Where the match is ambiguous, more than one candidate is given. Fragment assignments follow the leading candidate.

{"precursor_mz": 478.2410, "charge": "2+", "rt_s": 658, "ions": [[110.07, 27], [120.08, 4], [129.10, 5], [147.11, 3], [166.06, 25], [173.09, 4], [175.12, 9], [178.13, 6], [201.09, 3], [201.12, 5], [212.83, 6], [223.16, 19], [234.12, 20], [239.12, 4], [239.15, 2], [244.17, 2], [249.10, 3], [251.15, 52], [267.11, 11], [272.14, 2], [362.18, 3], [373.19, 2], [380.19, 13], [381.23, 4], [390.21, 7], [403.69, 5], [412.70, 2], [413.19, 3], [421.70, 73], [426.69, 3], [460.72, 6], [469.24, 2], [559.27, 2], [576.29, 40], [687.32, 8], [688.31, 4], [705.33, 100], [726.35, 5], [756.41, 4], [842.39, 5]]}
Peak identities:
- 175.12: y1
- 390.21: y3
- 576.29: y4
- 705.33: y5
- 842.39: y6
- 421.70: y6²⁺
- 251.15: b2
- 380.19: b3
- 272.14: y2-NH3
- 373.19: y3-NH3
- 559.27: y4-NH3
- 687.32: y5-H2O
- 688.31: y5-NH3
- 412.70: y6-H2O²⁺
- 362.18: b3-H2O
- 223.16: a2
- 469.24: prec-H2O²⁺
- 239.12: int HE-CO
- 249.10: int HE-H2O
- 267.11: int HE
- 110.07: immonium H
Suggested sequence: LHEWTNR, 0.99
Modifications: none | Molecular formula: C42H62N14O12 | Error: +0.3 ppm | Cleavages seen: 5 of 6 | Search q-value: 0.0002 | Protein: Leukocyte elastase inhibitor isoform X1 (serpinb1, A0AC58I2K6) | Residues: 255-261 | Order taken from the database: T5-N6

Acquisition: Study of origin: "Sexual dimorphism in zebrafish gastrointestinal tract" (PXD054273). The sample was taken from Danio rerio. Conditions of this sample: material: gastrointestinal tract. The peptides come from proteins digested with trypsin. Fragmentation by HCD; spectra measured on Q Exactive HF.